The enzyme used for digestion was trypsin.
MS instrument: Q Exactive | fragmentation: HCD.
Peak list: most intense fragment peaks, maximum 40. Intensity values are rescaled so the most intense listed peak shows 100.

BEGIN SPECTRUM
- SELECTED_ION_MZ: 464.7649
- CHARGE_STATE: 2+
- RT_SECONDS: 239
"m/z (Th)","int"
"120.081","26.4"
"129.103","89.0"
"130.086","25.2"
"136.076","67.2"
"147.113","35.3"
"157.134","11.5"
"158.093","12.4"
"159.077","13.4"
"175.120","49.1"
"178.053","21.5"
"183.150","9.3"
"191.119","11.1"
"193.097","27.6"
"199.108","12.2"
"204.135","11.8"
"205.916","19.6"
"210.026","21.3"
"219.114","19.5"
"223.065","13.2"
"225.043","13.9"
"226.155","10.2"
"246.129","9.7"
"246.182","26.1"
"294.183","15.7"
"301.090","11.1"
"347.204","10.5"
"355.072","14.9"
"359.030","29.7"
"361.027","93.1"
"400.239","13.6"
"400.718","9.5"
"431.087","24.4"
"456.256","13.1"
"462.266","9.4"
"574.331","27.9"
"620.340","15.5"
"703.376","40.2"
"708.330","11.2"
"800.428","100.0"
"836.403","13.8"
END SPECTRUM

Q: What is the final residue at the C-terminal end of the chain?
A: That is arginine (R).

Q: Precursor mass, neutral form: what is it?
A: Result 927.515 Da; calc: (m/z − 1.00728) × 2.

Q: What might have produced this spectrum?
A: KPENITAR (confident, 99%)

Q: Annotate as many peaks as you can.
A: y7 at 800.428, y1 at 175.120, y6 at 703.376, y5 at 574.331, parent-NH3^2+ at 456.256, y1-NH3 at 158.093, y3 at 347.204, b2 at 226.155, y7^2+ at 400.718

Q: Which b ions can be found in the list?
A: b2.